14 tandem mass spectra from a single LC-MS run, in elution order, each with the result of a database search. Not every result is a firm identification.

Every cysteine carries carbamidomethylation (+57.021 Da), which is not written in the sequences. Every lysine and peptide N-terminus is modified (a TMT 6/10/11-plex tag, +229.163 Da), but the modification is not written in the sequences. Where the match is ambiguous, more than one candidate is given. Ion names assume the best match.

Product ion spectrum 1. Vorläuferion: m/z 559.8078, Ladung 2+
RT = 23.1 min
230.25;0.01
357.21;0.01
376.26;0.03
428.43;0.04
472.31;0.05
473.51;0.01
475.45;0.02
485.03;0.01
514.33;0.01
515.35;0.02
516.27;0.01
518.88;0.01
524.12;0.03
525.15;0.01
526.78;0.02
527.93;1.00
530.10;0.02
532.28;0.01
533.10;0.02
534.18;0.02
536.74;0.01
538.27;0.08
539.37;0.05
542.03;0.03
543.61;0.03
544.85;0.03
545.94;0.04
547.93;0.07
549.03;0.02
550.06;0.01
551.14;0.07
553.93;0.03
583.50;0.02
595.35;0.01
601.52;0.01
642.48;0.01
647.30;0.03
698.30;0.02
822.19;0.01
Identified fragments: 647.30 (y5); 472.31 (b2 +LE); 698.30 (b4 +PE); 533.10 (y4-NH3); 473.51 (b2 isotope)
Putative IDs:
  LEPEM[Oxidation]VR (90%)
Matched intensity: 7%
Organism: Homo sapiens

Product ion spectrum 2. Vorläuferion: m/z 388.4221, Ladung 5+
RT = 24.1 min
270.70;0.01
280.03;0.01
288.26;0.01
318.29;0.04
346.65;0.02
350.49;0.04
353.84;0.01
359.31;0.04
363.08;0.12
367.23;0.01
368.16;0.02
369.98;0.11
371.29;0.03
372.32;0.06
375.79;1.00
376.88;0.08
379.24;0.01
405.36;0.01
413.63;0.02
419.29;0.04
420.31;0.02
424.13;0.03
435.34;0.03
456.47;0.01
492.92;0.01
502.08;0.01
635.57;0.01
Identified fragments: 435.34 (y3 +M[Oxidation]LR); 413.63 (y10³⁺); 419.29 (b3²⁺ +KLH)
Putative IDs:
  KLHDM[Oxidation]LGPHM[Oxidation]LR (90%)
Matched intensity: 5%
Organism: Homo sapiens

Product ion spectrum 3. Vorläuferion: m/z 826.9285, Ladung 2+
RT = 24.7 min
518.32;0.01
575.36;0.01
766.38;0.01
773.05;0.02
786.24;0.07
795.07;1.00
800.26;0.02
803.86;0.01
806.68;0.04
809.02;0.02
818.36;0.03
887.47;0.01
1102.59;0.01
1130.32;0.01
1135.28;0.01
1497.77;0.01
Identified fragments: 766.38 (y4); 518.32 (b3 +NSS); 575.36 (b4 +G); 800.26 (b6 +PQ); 887.47 (b7 +S)
Putative IDs:
  NSSGPQSGWM[Oxidation]K (90%)
Matched intensity: 5%
Organism: Homo sapiens

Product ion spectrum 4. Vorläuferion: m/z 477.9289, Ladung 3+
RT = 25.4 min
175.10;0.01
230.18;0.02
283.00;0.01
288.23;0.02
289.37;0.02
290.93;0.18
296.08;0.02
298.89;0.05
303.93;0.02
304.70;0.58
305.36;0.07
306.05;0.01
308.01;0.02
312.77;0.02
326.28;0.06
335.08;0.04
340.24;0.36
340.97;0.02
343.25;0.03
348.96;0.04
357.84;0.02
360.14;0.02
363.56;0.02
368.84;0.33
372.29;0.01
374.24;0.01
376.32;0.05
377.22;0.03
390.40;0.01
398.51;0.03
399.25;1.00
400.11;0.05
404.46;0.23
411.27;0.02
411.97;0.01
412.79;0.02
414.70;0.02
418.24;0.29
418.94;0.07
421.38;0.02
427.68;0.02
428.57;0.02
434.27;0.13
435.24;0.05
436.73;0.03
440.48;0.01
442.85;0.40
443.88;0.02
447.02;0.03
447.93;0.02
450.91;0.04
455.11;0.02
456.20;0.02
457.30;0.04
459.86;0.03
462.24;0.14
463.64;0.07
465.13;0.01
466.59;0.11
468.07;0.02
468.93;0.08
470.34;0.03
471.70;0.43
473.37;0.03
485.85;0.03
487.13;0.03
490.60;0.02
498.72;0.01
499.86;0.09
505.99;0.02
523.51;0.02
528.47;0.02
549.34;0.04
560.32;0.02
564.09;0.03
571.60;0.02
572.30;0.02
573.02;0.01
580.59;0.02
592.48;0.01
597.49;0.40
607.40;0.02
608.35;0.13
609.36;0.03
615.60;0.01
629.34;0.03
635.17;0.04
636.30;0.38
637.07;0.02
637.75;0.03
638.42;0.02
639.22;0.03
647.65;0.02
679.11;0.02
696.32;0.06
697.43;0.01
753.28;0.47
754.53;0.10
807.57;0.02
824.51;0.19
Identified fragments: 335.08 (y2 +CR); 434.27 (y3 +V); 597.49 (y4 +Y); 696.32 (y5 +V); 753.28 (y6 +G); 824.51 (y7 +A); 412.79 (y7²⁺); 343.25 (b1 +L); 608.35 (b3 +QH); 304.70 (b3²⁺); 340.24 (b4²⁺ +A); 368.84 (b5²⁺ +G); 418.24 (b6²⁺ +V); 499.86 (b7²⁺ +Y); 404.46 (y7-NH3²⁺); 435.24 (y3 isotope); 609.36 (b3 isotope); 697.43 (y5 isotope)
Putative IDs:
  LQHAGVYVCR (99%)
Matched intensity: 42%
Organism: Homo sapiens

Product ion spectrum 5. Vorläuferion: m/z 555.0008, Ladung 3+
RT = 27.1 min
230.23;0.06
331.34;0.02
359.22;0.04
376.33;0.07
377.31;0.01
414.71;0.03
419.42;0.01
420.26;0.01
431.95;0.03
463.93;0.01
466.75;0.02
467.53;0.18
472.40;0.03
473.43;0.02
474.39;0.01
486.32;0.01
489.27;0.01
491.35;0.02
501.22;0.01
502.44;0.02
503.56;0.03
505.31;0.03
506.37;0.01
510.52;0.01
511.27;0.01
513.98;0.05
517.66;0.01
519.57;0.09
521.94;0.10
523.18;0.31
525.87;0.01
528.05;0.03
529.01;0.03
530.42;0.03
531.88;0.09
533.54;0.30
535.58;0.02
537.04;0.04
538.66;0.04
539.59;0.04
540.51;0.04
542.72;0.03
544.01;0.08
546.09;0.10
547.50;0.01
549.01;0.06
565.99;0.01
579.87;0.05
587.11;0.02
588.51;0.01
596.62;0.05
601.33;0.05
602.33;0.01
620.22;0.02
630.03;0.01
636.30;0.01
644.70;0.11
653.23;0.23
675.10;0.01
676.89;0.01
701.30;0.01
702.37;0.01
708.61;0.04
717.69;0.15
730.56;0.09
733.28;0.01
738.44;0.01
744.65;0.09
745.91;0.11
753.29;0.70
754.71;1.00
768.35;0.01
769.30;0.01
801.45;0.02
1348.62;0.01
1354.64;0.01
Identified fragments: 376.33 (y1 +K); 505.31 (y2 +E); 431.95 (y3²⁺ +K); 467.53 (y4²⁺ +A); 531.88 (y5²⁺ +E); 596.62 (y6²⁺ +E); 653.23 (y7²⁺ +L); 359.22 (b1 +E); 472.40 (b2 +L); 601.33 (b3 +E); 730.56 (b4 +E); 579.87 (b6²⁺ +AK); 523.18 (y5-H2O²⁺); 644.70 (b7²⁺ or y7-NH3²⁺); 377.31 (y1 isotope); 506.37 (y2 isotope); 602.33 (b3 isotope)
Putative IDs:
  ELEEAKEK (99%)
Matched intensity: 27%
Organism: Homo sapiens

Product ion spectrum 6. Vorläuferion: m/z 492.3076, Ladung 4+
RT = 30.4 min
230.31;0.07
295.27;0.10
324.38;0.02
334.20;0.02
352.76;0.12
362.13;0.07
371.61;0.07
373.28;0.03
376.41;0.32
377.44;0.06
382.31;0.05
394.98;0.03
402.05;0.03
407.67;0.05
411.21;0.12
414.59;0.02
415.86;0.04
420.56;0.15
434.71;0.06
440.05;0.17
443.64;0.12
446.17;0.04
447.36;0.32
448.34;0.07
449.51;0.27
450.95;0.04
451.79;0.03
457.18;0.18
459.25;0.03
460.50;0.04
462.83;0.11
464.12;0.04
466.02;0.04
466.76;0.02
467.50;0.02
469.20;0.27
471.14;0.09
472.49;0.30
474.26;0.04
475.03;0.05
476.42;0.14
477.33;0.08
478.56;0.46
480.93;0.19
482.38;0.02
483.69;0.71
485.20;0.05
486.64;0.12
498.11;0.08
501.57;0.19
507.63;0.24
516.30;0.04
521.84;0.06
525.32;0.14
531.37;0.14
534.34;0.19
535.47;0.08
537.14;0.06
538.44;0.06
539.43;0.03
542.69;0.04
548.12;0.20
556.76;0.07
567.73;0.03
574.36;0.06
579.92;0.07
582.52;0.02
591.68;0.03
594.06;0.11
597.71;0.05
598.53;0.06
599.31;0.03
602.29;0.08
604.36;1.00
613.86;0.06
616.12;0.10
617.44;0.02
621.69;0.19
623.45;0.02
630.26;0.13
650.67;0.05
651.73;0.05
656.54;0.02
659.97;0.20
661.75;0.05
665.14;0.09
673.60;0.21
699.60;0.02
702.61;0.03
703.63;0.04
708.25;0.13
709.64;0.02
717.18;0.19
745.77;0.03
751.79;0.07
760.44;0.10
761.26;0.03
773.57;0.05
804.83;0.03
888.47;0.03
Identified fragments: 376.41 (y1 +K); 447.36 (y2 +A); 534.34 (y3 +S); 630.26 (b7²⁺); 420.56 (b7³⁺); 673.60 (b8²⁺ +S); 449.51 (b8³⁺); 717.18 (b9²⁺ +S); 478.56 (b9³⁺); 760.44 (b10²⁺ +S); 507.63 (b10³⁺); 531.37 (b11³⁺ +A); 604.36 (y4-NH3); 708.25 (b9-H2O²⁺ or y5); 377.44 (y1 isotope); 448.34 (y2 isotope); 535.47 (y3 isotope)
Putative IDs:
  SKRPALFSSSAK (99%)
Matched intensity: 38%
Organism: Homo sapiens

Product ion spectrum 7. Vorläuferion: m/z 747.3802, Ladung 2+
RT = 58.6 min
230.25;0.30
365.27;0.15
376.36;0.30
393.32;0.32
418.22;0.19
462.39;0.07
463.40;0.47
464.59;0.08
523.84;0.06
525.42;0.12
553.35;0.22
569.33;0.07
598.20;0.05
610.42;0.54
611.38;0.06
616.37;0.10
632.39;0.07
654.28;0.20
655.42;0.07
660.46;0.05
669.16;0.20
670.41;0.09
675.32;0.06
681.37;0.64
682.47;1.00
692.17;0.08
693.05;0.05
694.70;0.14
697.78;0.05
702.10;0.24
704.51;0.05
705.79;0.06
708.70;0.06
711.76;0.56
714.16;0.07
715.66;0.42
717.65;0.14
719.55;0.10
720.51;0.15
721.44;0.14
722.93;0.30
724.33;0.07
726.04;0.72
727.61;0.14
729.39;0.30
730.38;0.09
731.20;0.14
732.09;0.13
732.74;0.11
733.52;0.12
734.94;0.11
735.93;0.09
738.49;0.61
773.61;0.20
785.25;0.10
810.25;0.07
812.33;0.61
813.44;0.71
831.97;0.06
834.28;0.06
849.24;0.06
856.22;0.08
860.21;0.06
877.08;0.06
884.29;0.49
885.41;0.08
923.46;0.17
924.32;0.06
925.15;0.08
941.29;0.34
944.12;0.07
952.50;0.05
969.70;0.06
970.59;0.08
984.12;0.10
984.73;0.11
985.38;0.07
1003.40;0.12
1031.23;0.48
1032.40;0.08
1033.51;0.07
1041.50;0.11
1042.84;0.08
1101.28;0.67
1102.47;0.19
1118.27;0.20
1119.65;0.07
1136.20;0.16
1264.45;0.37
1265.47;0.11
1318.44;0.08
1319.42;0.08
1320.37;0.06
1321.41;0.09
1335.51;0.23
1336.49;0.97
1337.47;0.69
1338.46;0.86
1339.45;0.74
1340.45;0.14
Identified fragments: 376.36 (y1 +K); 463.40 (y2 +S); 610.42 (y3 +F); 681.37 (y4 +A); 812.33 (y5 +M); 941.29 (y6 +E); 1101.28 (y7 +C); 393.32 (b1 +Y); 553.35 (b2 +C); 682.47 (b3 +E); 813.44 (b4 +M); 884.29 (b5 +A); 1031.23 (b6 +F); 923.46 (y6-H2O); 365.27 (a1); 525.42 (a2); 654.28 (a3); 738.49 (prec-H2O²⁺); 464.59 (y2 isotope); 611.38 (y3 isotope); 885.41 (b5 isotope); 924.32 (y6-H2O isotope); 1032.40 (b6 isotope); 1102.47 (y7 isotope)
Putative IDs:
  YCEMAFSK (99%)
Matched intensity: 41%
Organism: Homo sapiens

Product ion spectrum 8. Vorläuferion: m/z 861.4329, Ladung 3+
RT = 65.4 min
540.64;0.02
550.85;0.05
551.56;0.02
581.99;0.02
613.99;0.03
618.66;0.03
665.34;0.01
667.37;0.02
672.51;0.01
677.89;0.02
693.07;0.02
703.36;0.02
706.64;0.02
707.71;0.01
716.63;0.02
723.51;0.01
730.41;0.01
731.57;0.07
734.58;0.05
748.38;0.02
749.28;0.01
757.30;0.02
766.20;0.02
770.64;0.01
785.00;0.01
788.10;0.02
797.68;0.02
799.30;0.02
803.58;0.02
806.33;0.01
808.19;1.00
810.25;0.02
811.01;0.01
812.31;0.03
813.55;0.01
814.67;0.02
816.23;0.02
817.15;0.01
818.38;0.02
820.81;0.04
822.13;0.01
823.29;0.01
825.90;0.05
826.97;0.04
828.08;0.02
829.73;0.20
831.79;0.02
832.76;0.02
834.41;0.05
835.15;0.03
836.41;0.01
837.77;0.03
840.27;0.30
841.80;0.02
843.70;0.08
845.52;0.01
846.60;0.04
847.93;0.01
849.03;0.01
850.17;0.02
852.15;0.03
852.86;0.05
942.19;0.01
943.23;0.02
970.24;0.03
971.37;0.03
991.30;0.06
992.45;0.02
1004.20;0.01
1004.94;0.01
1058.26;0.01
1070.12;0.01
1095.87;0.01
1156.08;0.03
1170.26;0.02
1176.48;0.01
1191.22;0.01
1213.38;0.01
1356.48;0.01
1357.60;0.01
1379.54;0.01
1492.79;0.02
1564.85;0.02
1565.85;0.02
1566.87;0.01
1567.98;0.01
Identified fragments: 820.81 (y13²⁺); 613.99 (b9²⁺); 757.30 (b11²⁺ +WT); 1156.08 (b18²⁺); 748.38 (b11-H2O²⁺)
Putative IDs:
  AIEEGVNHM[Oxidation]WTVSAFQQHPR (90%)
Matched intensity: 4%

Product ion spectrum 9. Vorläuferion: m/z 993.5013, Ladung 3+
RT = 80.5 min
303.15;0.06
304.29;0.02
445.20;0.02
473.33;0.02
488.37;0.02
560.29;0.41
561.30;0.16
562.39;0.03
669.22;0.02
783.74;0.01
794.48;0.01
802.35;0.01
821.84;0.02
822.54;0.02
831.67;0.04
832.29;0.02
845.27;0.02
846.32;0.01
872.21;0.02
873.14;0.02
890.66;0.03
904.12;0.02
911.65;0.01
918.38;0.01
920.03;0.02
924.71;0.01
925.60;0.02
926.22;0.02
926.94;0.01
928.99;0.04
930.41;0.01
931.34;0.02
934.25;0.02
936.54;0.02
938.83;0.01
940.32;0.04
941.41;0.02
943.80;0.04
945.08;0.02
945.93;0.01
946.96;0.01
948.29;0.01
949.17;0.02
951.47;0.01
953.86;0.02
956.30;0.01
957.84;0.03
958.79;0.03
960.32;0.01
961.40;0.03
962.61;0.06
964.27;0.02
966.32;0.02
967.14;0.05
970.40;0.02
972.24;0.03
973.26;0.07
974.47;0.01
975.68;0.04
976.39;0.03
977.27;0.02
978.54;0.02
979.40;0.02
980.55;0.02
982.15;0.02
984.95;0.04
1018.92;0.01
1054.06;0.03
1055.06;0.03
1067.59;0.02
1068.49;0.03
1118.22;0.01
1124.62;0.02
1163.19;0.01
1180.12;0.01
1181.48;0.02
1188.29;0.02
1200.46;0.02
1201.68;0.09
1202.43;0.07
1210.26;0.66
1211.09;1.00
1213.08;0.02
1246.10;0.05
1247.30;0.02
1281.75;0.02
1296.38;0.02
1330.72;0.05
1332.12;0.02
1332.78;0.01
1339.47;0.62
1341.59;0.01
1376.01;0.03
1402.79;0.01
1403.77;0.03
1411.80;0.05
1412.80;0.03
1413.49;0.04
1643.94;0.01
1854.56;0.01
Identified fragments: 303.15 (y2 +QR); 1054.06 (y19²⁺); 1210.26 (y22²⁺ +PSQ); 445.20 (b3 +SAG); 560.29 (b4 +D); 980.55 (b17-H2O²⁺); 561.30 (b4 isotope)
Putative IDs:
  SAGDPSQPRPNPPTFAQGVINEADQR (99%)
Matched intensity: 26%
Organism: Homo sapiens

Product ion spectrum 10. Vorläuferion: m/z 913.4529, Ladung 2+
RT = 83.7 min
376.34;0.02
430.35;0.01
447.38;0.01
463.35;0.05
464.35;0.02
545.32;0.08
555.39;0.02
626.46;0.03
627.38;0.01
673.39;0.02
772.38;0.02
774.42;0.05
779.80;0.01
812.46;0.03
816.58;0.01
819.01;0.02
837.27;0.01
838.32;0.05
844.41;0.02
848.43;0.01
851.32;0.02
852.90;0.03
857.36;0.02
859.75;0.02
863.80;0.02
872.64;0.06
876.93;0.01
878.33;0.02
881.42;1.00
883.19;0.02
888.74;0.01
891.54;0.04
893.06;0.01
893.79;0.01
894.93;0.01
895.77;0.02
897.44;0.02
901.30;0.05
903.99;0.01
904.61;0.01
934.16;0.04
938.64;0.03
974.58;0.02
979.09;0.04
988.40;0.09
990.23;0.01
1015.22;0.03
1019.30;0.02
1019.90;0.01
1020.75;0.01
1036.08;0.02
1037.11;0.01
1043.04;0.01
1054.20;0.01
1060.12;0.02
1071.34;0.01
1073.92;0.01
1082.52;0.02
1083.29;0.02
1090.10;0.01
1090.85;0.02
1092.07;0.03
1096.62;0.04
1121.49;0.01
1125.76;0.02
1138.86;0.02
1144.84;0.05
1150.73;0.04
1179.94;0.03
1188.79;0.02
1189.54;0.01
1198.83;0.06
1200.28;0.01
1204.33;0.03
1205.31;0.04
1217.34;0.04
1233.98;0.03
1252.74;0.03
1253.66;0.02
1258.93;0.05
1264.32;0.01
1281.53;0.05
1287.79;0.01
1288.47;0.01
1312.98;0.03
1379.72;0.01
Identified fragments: 838.32 (y7); 1281.53 (y11); 545.32 (b3 +SLD); 772.38 (b5 +QV); 988.40 (b7 +TD)
Putative IDs:
  SLDQVTDM[Oxidation]MIANSR (45%)
  SLDQVTDMM[Oxidation]IANSR (40%)
Organism: Homo sapiens

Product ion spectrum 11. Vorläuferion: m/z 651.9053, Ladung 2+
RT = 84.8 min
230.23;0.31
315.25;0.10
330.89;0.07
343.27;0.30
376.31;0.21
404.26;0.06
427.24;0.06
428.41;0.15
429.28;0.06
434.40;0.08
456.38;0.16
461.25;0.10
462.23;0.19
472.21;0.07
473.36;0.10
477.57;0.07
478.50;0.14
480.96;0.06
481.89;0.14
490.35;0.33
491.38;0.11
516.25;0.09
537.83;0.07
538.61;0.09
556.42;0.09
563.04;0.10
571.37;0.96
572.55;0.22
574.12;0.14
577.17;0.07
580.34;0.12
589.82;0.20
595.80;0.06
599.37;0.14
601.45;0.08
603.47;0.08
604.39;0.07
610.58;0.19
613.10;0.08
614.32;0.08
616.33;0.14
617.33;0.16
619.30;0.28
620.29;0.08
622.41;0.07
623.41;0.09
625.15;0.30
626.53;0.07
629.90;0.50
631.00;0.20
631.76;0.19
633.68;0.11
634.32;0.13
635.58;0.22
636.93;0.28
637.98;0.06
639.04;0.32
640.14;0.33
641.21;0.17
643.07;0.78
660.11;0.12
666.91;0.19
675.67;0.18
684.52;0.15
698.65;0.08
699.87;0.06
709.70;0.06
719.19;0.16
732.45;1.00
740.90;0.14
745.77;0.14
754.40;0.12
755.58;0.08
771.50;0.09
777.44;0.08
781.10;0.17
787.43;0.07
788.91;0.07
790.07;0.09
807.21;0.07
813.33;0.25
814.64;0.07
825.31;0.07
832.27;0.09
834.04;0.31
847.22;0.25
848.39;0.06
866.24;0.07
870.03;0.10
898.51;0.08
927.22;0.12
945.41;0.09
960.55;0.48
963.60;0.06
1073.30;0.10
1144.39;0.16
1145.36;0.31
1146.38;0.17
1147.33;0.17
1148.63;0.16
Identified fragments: 376.31 (y1 +K); 490.35 (y2 +N); 619.30 (y3 +E); 732.45 (y4 +I); 960.55 (y6 +LD); 480.96 (y6²⁺); 343.27 (b1 +L); 456.38 (b2 +L); 571.37 (b3 +D); 684.52 (b4 +I); 315.25 (a1); 428.41 (a2); 643.07 (prec-H2O²⁺); 491.38 (y2 isotope); 572.55 (b3 isotope); 620.29 (y3 isotope)
Putative IDs:
  LLDIENK (50%)
  ILDLENK (50%)

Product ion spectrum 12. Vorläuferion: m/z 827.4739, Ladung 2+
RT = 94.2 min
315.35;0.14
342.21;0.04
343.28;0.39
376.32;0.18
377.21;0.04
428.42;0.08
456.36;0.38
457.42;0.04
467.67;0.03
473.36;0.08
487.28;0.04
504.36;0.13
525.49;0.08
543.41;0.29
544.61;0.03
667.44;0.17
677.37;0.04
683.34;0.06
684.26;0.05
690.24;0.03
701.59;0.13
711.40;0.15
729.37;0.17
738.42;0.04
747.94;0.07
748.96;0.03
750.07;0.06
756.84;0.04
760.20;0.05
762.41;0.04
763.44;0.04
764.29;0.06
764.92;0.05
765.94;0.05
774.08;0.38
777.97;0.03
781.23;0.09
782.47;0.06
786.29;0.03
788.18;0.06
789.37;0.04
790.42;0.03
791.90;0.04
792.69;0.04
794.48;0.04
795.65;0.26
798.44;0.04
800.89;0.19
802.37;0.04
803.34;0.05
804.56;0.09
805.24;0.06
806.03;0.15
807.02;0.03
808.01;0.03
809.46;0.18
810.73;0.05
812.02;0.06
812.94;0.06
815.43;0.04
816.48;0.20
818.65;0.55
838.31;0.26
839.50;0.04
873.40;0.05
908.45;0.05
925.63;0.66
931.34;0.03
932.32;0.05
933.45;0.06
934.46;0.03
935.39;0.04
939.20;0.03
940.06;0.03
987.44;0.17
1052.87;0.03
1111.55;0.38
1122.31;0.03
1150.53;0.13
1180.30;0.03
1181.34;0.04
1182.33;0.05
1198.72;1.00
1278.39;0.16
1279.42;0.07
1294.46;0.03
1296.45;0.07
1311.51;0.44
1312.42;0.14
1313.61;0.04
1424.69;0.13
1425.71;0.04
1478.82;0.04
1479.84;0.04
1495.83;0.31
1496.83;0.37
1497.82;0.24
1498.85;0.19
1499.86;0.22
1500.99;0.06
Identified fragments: 376.32 (y1 +K); 504.36 (y2 +Q); 667.44 (y3 +Y); 781.23 (y4 +N); 838.31 (y5 +G); 925.63 (y6 +S); 1111.55 (y7 +W); 1198.72 (y8 +S); 1311.51 (y9 +I); 343.28 (b1 +L); 456.36 (b2 +I); 543.41 (b3 +S); 729.37 (b4 +W); 816.48 (b5 +S); 873.40 (b6 +G); 987.44 (b7 +N); 1150.53 (b8 +Y); 487.28 (y2-NH3); 908.45 (y6-NH3); 525.49 (b3-H2O); 711.40 (b4-H2O); 798.44 (b5-H2O); 315.35 (a1); 428.42 (a2); 701.59 (a4); 818.65 (prec-H2O²⁺); 377.21 (y1 isotope); 457.42 (b2 isotope); 839.50 (y5 isotope); 1312.42 (y9 isotope)
Putative IDs:
  LISWSGNYQK (99%)
Matched intensity: 55%
Organism: Homo sapiens

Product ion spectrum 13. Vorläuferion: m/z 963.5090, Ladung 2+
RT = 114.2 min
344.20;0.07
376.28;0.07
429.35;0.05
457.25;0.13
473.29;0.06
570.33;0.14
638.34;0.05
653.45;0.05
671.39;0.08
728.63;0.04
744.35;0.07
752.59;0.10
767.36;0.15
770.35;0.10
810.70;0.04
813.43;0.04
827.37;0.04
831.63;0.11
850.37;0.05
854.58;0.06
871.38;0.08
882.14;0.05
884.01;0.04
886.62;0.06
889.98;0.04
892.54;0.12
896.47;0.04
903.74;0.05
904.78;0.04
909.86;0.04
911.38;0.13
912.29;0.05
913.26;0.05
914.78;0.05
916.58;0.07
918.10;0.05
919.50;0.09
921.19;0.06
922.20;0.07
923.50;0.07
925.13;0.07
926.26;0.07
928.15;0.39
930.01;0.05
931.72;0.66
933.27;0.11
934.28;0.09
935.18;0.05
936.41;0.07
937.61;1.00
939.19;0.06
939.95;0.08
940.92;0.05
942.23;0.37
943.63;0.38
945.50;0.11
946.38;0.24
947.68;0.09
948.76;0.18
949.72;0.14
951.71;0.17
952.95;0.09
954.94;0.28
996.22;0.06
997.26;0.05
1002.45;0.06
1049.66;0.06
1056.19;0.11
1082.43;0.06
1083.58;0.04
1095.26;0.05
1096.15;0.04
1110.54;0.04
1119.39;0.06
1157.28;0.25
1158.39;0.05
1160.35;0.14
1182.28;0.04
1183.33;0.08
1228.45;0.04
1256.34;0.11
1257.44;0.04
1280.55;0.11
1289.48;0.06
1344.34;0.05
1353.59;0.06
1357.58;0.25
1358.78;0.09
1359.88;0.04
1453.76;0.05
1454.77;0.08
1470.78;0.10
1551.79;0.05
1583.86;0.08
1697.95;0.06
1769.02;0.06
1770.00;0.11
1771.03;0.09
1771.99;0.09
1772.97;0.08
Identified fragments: 767.36 (y7); 854.58 (y8 +S); 1453.76 (y15); 344.20 (b1 +N); 473.29 (b2 +E); 744.35 (b5 +TGL); 831.63 (b6 +S); 813.43 (b6-H2O)
Putative IDs:
  NETGLSVAASSLFTSGR (90%)
Matched intensity: 6%
Organism: Homo sapiens

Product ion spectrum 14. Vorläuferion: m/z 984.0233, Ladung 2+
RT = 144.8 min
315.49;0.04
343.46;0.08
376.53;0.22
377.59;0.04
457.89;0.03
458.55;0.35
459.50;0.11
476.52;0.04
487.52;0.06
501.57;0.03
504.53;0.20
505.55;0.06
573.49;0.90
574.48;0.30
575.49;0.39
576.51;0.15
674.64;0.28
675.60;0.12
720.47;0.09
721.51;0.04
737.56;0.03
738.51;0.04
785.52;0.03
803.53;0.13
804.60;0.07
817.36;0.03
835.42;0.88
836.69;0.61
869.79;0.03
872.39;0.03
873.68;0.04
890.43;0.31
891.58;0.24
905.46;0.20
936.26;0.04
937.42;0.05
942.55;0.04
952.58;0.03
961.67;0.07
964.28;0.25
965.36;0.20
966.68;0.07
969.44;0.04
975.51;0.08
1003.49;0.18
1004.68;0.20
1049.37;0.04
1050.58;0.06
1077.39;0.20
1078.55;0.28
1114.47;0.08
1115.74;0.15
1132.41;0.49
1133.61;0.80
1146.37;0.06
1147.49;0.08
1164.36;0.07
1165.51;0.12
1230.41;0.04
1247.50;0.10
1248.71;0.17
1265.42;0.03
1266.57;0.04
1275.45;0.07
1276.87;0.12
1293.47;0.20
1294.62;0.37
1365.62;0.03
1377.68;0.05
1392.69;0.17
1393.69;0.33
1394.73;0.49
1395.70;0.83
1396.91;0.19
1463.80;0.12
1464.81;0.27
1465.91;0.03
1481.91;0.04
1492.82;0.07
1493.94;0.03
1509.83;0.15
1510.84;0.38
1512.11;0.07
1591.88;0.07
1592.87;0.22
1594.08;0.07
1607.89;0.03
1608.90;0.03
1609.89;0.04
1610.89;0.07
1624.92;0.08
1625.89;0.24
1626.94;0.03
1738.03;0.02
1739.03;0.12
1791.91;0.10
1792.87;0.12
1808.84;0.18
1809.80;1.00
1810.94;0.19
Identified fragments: 376.53 (y1 +K); 504.53 (y2 +Q); 575.49 (y3 +A); 674.64 (y4 +V); 803.53 (y5 +E); 890.43 (y6 +S); 1003.49 (y7 +L); 1132.41 (y8 +E); 1247.50 (y9 +D); 1394.73 (y10 +F); 1509.83 (y11 +D); 1624.92 (y12 +D); 343.46 (b1 +L); 458.55 (b2 +D); 573.49 (b3 +D); 720.47 (b4 +F); 835.42 (b5 +D); 964.28 (b6 +E); 1077.39 (b7 +L); 1293.47 (b9 +SE); 1392.69 (b10 +V); 1463.80 (b11 +A); 1591.88 (b12 +Q); 785.52 (y5-H2O); 873.68 (y6-NH3); 1115.74 (y8-NH3); 1377.68 (y10-NH3); 1492.82 (y11-NH3); 1607.89 (y12-NH3); 817.36 (b5-H2O); 315.49 (a1); 377.59 (y1 isotope); 459.50 (b2 isotope); 505.55 (y2 isotope); 574.48 (b3 isotope); 576.51 (y3 isotope); 675.60 (y4 isotope); 721.51 (b4 isotope); 804.60 (y5 isotope); 1493.94 (y11-NH3 isotope); 1608.90 (y12-NH3 isotope)
Putative IDs:
  LDDFDELSEVAQK (99%)
Matched intensity: 46%
Organism: Homo sapiens

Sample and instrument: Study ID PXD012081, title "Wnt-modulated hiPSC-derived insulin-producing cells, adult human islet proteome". Organism: Homo sapiens. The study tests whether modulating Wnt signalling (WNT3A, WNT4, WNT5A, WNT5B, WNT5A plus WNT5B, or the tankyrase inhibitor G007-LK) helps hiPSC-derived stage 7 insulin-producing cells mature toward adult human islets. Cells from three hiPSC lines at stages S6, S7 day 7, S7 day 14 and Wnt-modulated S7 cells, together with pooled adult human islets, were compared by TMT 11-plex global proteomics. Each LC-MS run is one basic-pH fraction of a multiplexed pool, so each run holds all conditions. Experimental condition: run type: fraction series; material: hiPSC-derived pancreatic endocrine cells and adult pancreatic islets (mixed in TMT pool); extract: basic pH reversed-phase peptide fraction. Proteins were subjected to digestion with trypsin. Which instrument and fragmentation? Orbitrap Fusion and CID. Fragment m/z values are accurate only to about 0.5.